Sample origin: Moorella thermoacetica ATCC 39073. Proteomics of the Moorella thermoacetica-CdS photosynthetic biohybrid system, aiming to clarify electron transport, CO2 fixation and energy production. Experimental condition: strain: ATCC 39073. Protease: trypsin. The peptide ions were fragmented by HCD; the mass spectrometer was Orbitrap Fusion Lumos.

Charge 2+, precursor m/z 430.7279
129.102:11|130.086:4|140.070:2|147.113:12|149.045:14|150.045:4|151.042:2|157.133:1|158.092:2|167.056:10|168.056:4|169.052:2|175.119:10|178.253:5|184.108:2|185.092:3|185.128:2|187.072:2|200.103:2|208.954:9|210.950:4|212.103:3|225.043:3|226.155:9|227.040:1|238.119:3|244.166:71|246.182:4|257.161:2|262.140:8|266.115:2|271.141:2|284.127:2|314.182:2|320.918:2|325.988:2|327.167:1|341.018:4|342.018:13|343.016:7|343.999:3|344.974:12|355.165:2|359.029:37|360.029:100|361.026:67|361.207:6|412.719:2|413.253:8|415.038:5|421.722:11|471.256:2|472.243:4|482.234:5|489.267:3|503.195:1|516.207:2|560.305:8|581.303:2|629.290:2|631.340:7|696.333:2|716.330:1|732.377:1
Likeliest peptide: QTAAQVDK, 0.90
Calculated mass: 859.4399 Da
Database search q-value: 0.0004
Order not fixed by the main ion series: Q1-T2
Marked peaks:
y1-H2O 129.10
y1-NH3 130.09
y1 147.11
b2-H2O 212.10
y2 262.14
b3-NH3 284.13
b4-NH3 355.17
y3 361.21
prec-H2O++ 421.72
y4-H2O 471.26
y4-NH3 472.24
b5-H2O 482.23
y4 489.27
y5 560.31
b6-H2O 581.30
y6 631.34
b7-H2O 696.33